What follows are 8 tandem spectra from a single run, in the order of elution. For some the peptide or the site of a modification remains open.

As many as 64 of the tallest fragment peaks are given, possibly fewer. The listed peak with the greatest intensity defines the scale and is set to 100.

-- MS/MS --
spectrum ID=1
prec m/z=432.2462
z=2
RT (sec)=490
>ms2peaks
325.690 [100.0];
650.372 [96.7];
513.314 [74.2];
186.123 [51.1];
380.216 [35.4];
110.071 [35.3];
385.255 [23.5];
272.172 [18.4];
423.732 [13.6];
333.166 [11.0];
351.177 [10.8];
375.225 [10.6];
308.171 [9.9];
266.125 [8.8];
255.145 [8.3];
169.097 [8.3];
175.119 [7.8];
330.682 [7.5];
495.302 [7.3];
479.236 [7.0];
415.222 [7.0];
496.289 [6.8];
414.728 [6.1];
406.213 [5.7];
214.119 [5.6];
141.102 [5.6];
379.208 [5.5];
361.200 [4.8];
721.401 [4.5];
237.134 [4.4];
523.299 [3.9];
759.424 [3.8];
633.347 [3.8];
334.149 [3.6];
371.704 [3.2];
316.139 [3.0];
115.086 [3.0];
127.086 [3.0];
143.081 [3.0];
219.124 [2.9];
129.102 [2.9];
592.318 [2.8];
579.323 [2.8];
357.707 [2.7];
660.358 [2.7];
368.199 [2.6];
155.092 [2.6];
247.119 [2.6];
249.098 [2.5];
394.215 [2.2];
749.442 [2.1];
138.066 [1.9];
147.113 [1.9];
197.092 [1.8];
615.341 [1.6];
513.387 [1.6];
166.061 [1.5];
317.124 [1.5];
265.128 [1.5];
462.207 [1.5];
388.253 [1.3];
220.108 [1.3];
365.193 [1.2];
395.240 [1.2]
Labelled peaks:
175.12	y1 +R
272.17	y2 +P
385.26	y3 +I
513.31	y4 +Q
650.37	y5 +H
325.69	y5^2+
749.44	y6 +V
375.23	y6^2+
214.12	b2 +NV
351.18	b3 +H
479.24	b4 +Q
592.32	b5 +I
255.15	y2-17
495.30	y4-18
496.29	y4-17
633.35	y5-17
197.09	b2-17
333.17	b3-18
334.15	b3-17
462.21	b4-17
186.12	a2
423.73	p-17^2+
237.13	internal VH
266.13	internal HQ
365.19	internal VHQ
379.21	internal HQI
110.07	H immonium
Interpretation: NVHQIPR
Assignment confidence: near certain

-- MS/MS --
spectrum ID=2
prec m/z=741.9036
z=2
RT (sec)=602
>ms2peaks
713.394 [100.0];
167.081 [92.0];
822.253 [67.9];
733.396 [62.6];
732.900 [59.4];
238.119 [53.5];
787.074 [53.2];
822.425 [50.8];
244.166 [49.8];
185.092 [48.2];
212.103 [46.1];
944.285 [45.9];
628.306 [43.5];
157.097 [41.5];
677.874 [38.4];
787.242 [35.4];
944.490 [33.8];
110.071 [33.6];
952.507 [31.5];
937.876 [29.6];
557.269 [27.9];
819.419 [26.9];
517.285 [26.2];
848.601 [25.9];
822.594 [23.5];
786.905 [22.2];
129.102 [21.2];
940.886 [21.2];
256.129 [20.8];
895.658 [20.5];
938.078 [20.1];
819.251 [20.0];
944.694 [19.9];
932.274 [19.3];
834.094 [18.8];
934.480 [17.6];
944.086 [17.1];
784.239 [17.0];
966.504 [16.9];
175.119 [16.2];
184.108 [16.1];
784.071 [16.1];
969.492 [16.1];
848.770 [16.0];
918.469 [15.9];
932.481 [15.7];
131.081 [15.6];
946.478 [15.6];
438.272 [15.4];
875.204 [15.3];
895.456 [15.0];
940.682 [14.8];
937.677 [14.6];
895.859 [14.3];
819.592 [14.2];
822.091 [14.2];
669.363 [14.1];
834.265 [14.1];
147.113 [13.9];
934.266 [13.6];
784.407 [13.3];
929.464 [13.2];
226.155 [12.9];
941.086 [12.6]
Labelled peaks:
175.12	y1 +R
517.29	y4 +GRE
946.48	y8
677.87	y12^2+
713.39	y13^2+ +A
438.27	b5
669.36	y12-17^2+
732.90	p-18^2+
733.40	p-17^2+
Interpretation: GAPVLVKGEDGRER
Assignment confidence: very likely

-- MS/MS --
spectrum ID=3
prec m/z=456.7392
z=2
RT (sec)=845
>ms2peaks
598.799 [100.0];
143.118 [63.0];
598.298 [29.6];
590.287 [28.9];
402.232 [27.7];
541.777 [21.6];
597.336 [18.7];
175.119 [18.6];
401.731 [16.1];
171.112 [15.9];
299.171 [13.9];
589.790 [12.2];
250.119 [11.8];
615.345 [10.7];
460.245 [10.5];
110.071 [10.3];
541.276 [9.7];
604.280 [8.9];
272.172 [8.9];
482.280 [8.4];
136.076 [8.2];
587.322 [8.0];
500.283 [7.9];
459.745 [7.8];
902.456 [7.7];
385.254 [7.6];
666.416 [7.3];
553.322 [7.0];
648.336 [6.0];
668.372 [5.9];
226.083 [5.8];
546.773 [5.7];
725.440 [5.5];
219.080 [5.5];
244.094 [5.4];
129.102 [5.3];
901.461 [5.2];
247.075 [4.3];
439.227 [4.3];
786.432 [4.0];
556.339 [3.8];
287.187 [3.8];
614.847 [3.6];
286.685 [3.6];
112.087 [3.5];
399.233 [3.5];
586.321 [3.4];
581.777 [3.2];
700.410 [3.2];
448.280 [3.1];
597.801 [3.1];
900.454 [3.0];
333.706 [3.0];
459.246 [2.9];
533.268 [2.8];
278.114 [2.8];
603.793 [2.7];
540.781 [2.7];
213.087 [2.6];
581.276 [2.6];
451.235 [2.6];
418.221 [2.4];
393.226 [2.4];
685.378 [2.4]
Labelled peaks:
175.12	y1 +R
482.28	y4 +HAV
553.32	y5 +A
666.42	y6 +L
333.71	y6^2+
399.23	y7^2+ +M
247.08	b2 +DM
219.08	a2
110.07	H immonium
112.09	R-17 immonium
Interpretation: DMLAHAVR
Assignment confidence: very likely
Probable co-eluting peptide: ENAPDIPR (2+, m/z 456.23): b2 244.09, y2 272.17, y3 385.25, y4 500.28, y5 597.34, y6 668.37

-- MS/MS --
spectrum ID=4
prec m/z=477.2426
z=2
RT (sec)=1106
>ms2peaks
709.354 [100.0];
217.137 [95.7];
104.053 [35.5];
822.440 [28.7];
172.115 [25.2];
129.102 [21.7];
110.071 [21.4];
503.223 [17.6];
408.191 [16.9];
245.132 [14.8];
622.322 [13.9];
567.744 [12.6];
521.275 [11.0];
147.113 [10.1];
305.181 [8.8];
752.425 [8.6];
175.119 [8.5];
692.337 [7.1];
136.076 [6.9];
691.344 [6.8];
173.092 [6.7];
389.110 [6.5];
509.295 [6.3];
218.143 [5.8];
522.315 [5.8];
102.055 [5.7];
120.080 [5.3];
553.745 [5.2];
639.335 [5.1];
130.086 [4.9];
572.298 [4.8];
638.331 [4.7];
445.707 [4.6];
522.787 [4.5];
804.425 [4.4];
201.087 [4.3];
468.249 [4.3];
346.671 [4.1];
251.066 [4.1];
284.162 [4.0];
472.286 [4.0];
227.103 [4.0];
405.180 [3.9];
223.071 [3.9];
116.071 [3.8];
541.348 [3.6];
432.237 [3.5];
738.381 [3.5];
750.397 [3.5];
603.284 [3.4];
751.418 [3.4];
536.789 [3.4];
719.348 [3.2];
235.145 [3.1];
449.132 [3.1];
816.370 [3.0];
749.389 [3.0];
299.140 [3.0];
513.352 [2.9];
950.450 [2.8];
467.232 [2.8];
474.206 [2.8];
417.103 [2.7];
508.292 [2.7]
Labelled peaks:
147.11	y1 +K
305.18	y3 +SA
408.19	y4 +C
521.28	y5 +I
622.32	y6 +T
709.35	y7 +S
822.44	y8 +L
245.13	b2 +ML
129.10	y1-18
130.09	y1-17
691.34	y7-18
346.67	y7-17^2+
804.43	y8-18
217.14	a2
405.18	internal STIC
104.05	M immonium
Interpretation: MLSTICSAK
Assignment confidence: near certain

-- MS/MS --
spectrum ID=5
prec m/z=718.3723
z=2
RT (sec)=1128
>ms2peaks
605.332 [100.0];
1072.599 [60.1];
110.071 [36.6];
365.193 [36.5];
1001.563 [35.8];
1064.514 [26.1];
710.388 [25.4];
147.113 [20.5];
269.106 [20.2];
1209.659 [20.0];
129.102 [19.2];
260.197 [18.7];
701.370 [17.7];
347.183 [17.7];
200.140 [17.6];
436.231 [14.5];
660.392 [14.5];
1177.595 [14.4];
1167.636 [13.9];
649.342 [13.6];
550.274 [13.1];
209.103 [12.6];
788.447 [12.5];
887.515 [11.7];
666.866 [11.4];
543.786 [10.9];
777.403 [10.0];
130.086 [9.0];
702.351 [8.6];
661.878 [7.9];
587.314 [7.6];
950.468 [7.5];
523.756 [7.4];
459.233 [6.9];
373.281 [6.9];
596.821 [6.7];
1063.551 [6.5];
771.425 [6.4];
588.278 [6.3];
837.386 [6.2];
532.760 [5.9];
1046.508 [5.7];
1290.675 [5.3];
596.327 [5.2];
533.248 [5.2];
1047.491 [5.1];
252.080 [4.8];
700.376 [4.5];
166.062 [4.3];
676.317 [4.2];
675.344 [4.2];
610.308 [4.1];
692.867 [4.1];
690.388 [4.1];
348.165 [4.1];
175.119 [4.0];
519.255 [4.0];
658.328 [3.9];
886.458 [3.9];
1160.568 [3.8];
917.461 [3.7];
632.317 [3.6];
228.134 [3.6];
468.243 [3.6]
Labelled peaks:
147.11	y1 +K
587.31	y7
886.46	y10 +AID
1167.64	y13 +PAI
269.11	b2 +MH
550.27	b5 +PAI
129.10	y1-18
130.09	y1-17
110.07	H immonium
Interpretation: MHPAIAIDGPAASGK
Assignment confidence: very likely

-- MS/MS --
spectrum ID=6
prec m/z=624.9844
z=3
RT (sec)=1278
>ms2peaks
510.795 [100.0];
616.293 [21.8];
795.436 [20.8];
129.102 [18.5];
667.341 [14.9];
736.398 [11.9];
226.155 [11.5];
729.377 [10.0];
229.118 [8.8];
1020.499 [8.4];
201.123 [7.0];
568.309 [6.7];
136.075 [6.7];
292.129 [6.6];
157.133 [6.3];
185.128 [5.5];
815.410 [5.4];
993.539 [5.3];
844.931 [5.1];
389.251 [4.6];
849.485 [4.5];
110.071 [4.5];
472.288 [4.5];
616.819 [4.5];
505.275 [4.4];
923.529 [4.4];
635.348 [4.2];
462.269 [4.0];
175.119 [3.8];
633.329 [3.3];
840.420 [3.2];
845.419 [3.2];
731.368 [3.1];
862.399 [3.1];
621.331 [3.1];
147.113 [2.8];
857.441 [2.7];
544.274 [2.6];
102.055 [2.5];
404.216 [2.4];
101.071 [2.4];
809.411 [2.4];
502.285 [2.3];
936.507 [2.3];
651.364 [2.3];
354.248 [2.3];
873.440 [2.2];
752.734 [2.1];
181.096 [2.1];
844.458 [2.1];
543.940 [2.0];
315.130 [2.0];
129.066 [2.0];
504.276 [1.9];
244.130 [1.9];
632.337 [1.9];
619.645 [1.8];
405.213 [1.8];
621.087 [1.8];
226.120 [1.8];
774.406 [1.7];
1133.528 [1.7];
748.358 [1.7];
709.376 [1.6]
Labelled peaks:
147.11	y1 +K
731.37	y12^2+
815.41	y14^2+ +PA
543.94	y14^3+
244.13	b2 +KD
129.10	y1-18
226.12	b2-18
102.06	E immonium
110.07	H immonium
136.08	Y immonium
544.27	y14^3+ M+1
Interpretation: KDPAHDEESALKEIYK
Assignment confidence: toss-up
Probable co-eluting peptide: GAEGSITYPTVR (2+, m/z 625.82): b2 129.07, y1 175.12, b4 315.13, y4 472.29, b7 616.29, y5 635.35, y6 736.40, y7 849.49, y9 993.54

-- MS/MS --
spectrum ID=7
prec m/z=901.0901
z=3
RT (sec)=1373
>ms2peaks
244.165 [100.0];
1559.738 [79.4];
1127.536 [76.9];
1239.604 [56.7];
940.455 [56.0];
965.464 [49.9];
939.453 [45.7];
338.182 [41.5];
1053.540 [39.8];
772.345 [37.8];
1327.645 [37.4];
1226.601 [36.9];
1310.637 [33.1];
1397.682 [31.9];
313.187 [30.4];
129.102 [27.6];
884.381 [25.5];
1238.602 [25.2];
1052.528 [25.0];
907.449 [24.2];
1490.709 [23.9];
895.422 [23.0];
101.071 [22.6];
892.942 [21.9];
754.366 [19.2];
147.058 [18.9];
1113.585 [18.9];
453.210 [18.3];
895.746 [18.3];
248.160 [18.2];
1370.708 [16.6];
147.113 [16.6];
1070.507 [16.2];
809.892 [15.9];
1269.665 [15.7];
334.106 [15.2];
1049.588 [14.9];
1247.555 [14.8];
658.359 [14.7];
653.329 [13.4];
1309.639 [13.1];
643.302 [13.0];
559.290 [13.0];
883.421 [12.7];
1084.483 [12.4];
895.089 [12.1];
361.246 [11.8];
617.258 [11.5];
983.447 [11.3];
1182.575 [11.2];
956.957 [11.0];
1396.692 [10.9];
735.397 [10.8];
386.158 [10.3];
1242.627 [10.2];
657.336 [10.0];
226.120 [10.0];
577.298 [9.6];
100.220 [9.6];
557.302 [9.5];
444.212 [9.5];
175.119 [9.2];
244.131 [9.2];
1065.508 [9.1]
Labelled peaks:
147.11	y1 +K
248.16	y2 +T
361.25	y3 +L
1113.59	y10
557.30	y10^2+
1242.63	y11 +E
657.34	y12^2+ +A
965.46	y17^2+
1065.51	y19^2+ +AE
244.13	b2 +DK
444.21	b4 +AE
643.30	b6 +QA
772.35	b7 +E
129.10	y1-18
956.96	y17-17^2+
226.12	b2-18
895.09	p-18^3+
895.42	p-17^3+
101.07	Q immonium
Interpretation: DKAEQAEPFQEDAEGNTHETLLTK
Assignment confidence: very likely

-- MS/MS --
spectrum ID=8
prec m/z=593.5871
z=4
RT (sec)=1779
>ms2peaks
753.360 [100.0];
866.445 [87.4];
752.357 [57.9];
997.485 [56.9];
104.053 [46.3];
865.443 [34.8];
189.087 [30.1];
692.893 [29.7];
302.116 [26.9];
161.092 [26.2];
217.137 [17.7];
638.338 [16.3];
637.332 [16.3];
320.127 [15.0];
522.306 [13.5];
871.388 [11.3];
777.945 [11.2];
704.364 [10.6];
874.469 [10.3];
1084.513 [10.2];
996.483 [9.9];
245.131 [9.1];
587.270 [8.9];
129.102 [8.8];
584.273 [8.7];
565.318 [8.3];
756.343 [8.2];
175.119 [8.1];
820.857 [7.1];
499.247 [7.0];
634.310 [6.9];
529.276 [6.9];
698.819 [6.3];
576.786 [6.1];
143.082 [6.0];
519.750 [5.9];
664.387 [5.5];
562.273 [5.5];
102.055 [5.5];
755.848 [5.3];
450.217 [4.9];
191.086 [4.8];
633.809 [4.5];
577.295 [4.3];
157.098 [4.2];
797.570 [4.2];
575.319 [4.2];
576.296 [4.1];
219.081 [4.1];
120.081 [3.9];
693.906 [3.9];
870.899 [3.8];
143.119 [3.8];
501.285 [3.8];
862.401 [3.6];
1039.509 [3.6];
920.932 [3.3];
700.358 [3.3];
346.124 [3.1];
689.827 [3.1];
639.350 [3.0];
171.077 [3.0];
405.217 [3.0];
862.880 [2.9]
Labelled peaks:
797.57	y7
664.39	y12^2+
692.89	y13^2+ +G
777.95	y15^2+ +GL
575.32	b5
704.36	b6 +E
874.47	b8 +LG
638.34	b18^3+
129.10	y1-18
102.06	E immonium
120.08	F immonium
Interpretation: KDIFAELGLGGDDDKPKILKAK
Assignment confidence: very likely
Probable co-eluting peptide: VGAGPFVTEDEDISNHLHSMGR (4+, m/z 592.78): b2 157.10, y1 175.12, y4 450.22, b6 529.28, y5 587.27, y6 700.36

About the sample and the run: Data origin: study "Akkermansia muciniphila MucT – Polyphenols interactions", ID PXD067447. Source species: Akkermansia muciniphila ATCC BAA-835. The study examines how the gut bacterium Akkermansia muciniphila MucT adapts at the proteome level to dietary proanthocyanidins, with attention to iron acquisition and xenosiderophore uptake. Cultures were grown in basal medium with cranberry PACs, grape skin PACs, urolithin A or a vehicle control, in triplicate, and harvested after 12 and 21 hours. Experimental condition: strain: MucT (ATCC BAA-835); material: cells; medium: basal medium; treatment: vehicle control; time: 12 h. Digestion was done with trypsin. Tandem mass spectra were obtained on Orbitrap Exploris 480 by means of HCD fragmentation.